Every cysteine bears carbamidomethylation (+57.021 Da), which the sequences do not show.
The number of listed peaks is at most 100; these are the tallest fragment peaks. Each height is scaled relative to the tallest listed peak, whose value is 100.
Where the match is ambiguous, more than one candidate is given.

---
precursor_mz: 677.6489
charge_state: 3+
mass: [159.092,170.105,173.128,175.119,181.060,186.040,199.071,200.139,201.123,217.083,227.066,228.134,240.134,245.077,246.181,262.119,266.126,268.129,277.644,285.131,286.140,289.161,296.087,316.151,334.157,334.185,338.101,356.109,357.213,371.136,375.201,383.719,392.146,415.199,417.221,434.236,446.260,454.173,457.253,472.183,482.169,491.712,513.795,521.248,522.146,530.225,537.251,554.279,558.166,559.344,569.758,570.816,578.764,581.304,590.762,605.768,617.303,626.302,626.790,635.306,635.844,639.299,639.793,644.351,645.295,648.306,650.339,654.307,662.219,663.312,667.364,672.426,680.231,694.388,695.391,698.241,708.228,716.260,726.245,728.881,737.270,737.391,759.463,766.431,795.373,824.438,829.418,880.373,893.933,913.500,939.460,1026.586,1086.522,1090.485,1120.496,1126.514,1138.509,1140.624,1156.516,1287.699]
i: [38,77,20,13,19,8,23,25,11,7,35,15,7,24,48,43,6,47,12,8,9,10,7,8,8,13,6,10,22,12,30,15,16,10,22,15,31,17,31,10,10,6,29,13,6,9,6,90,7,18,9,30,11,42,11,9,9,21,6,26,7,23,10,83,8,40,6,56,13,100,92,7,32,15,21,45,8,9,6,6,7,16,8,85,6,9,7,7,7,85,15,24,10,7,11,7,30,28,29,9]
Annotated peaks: W immonium (159.092) | y1 (175.119) | internal-NL-CO (200.139) | a2 (217.083) | b2-H2O (227.066) | internal-NL (228.134) | b2 (245.077) | internal-FN (262.119) | internal-HQ (266.126) | y4^2+ (277.644) | y2 (289.161) | internal-WF (334.157) | y5^2+ (334.185) | b3-H2O (356.109) | internal-N(-nh3)SW (371.136) | internal-FNL (375.201) | y6^2+ (383.719) | y3 (417.221) | y7^2+ (457.253) | y8^2+ (513.795) | y4-NH3 (537.251) | y4 (554.279) | b5 (558.166) | y9^2+ (570.816) | y10-NH3^2+ (635.844) | y10^2+ (644.351) | y5-NH3 (650.339) | y5 (667.364) | y11-NH3^2+ (728.881) | y11^2+ (737.391) | y6 (766.431) | y13^2+ (829.418) | y14^2+ (893.933) | y7 (913.500) | y8 (1026.586) | y9 (1140.624) | y10 (1287.699)
Putative peptide: EDEN(-nh3)SWFNLFVIHQNR, probability 0.75

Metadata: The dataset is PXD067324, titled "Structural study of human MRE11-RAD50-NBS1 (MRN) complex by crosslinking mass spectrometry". Taxon: Homo sapiens. MRN (Expi293F) with 80 bp dsDNA, ATP and ATM crosslinked with BS3, SDS-PAGE, in-gel trypsin digestion, C18 StageTips; EASY-nLC 1200 55 cm C18 column, Orbitrap Exploris 480 DDA top10, stepped HCD; xiSEARCH crosslink search. Conditions of this sample: material: purified recombinant MRN complex with ATM and DNA; strain: Expi293F (expression host); treatment: BS3 crosslinking with 80 bp dsDNA, ATP and ATM; extract: in-gel trypsin digest. Peptides were produced with trypsin as the protease. MS/MS acquired on Orbitrap Exploris 480. Where isotope peaks gave a fragment's charge, it was converted to its singly charged m/z.